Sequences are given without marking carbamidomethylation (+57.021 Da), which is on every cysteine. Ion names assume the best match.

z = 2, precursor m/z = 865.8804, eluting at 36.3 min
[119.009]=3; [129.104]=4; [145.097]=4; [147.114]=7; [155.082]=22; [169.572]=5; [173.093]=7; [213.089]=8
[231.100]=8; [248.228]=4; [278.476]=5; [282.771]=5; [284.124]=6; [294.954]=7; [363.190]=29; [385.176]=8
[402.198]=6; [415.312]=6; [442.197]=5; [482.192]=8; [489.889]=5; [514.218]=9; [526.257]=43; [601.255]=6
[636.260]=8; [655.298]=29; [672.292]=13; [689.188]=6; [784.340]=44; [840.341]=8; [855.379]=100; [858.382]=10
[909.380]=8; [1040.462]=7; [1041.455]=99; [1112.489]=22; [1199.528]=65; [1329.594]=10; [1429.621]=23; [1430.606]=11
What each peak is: y(1) (147.114); y(3) (363.190); y(4) (526.257); y(5) (655.298); y(6) (784.340); y(7) (855.379); y(8) (1041.455); y(9) (1112.489); y(10) (1199.528); y(12) (1429.621); b(2) (173.093); y(1)-18 (129.104); b(2)-18 (155.082); b(3)-18 (284.124); b(4)-18 (385.176); b(5)-18 (514.218); b(6)-18 (601.255); b(7)-18 (672.292); a(2) (145.097); int TQ[+0.9840]-18 (213.089); int TQ[+0.9840] (231.100)
Peptide candidates: {"ATQ[+0.9840]TESAWAEEYSEK": "confident"}
Modifications: deamidation on Q3
Molecular formula: C74H107N17O31
Calculated monoisotopic mass: 1729.7319 Da
Matched intensity: 81%
Source protein: Protein FAM117B (FAM117B, Q6P1L5)
Taxon: Homo sapiens
Order not fixed by the main ion series: A1-T2, T4-E5, S13-E14

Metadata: The material is from Homo sapiens. Enzyme used for proteolysis: trypsin. Spectra were acquired by HCD fragmentation.